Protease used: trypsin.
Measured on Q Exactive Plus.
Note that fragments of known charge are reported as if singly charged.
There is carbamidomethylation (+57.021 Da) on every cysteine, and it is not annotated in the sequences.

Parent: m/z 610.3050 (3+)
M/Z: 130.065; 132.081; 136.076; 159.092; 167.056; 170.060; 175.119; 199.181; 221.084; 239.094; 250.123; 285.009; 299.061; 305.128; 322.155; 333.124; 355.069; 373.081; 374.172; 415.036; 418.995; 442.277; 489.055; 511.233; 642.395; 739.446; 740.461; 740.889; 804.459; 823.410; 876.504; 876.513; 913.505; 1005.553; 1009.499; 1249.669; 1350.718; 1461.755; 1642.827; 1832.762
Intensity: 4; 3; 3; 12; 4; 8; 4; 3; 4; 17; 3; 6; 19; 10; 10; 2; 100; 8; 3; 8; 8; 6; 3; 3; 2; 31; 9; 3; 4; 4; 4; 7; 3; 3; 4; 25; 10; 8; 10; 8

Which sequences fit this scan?
WYETPFEHPSLPAVR [99%]

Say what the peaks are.
immonium Y (136.076); immonium W (159.092); y1 (175.119); a2 (322.155); int PFE (374.172); y4 (442.277); int PFEH (511.233); y6 (642.395); y7 (739.446); y8 (876.504); y9 (1005.553); y11 (1249.669); y12 (1350.718); y13-H2O (1461.755); y14 (1642.827)